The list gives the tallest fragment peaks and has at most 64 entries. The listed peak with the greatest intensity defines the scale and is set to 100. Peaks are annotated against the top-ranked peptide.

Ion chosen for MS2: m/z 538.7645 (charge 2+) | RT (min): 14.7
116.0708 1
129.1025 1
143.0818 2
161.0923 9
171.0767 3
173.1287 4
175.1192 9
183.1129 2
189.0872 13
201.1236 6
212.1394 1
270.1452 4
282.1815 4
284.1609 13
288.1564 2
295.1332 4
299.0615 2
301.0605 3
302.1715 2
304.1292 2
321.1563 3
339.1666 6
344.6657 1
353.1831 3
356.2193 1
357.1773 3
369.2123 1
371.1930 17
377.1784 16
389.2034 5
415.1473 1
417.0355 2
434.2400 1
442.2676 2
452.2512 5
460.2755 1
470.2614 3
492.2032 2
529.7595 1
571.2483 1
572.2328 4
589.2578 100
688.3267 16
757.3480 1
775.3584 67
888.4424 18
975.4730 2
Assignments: 175.1192 -> y1+ +R, 377.1784 -> y3+ +SD, 492.2032 -> y4+ +D, 589.2578 -> y5+ +P, 295.1332 -> y5++, 688.3267 -> y6+ +V, 344.6657 -> y6++, 775.3584 -> y7+ +S, 888.4424 -> y8+ +I, 975.4730 -> y9+ +S, 189.0872 -> b2+ +TS, 302.1715 -> b3+ +I, 389.2034 -> b4+ +S, 571.2483 -> y5-H2O+, 572.2328 -> y5-NH3+, 757.3480 -> y7-H2O+, 171.0767 -> b2-H2O+, 284.1609 -> b3-H2O+, 371.1930 -> b4-H2O+, 470.2614 -> b5-H2O+, 161.0923 -> a2+, 529.7595 -> precursor-H2O++, 173.1287 -> SI-CO internal, 183.1129 -> SI-H2O internal, 201.1236 -> SI internal, 270.1452 -> SIS-H2O internal, 288.1564 -> SIS internal, 415.1473 -> PDSD internal
Possible identities:
* TSISVPDSDR, 0.99
Mods: none
Chemical formula: C43H73N13O19
Error: -0.1 ppm
Intensity explained: 88%
Bond coverage: 8 of 9
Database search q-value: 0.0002
Stretches of unproven order: S8-D9

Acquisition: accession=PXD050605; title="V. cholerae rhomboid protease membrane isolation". The specimen is from Vibrio cholerae O1 biovar El Tor str. N16961. Cells lysed by French Press, membranes pelleted by ultracentrifugation, SDS-PAGE gel cut into 10 bands, in-gel trypsin digestion, nanoLC-MS/MS on Orbitrap Fusion Lumos, data-dependent acquisition. Digested with trypsin. The mass spectrometer was Orbitrap Fusion Lumos.